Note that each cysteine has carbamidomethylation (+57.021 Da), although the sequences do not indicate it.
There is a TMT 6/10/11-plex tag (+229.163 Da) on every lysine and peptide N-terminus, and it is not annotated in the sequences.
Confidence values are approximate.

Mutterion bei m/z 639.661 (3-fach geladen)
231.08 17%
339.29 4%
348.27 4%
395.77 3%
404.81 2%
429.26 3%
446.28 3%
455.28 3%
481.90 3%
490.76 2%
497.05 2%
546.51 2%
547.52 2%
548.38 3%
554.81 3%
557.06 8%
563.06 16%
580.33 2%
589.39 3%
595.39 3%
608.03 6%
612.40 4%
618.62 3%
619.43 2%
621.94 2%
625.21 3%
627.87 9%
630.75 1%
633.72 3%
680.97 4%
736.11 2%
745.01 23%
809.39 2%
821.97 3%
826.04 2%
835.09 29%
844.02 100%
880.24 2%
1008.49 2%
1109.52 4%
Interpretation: IQHSITAQDHQPTPD - secure, 99%
Modified residues: only the fixed ones
Molecular formula: C79[13C]4H130N23[15N]O28
Matched intensity: 75%
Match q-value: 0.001
Protein match: Nuclear transport factor 2 (NUTF2, P61970)
Protein positions: 64-78
Precursor neutral mass: 1915.961 Da
Matched peaks: 231.08 (y2), 429.26 (y4), 557.06 (y5), 809.39 (y7), 1008.49 (y9), 1109.52 (y10), 455.28 (b6++), 554.81 (b8++), 680.97 (b10++), 745.01 (b11++), 844.02 (b13++), 563.06 (b13+++), 835.09 (b13-H2O++), 580.33 (a3), 633.72 (p-H2O+++)

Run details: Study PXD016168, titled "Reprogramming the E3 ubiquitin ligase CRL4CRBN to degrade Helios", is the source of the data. Species of origin: Homo sapiens. The sample: run type: fraction series; strain: Jurkat; material: cells; health: T-cell acute lymphoblastic leukemia cell line; time: 4 hours; tmt channels: vehicle (DMSO) x3, ALV1 1 µM, ALV2 1 µM; fraction: 10. Digestion was done with trypsin. Fragmentation: CID; instrument: Orbitrap Fusion Lumos. Fragment tolerance: 0.5 m/z.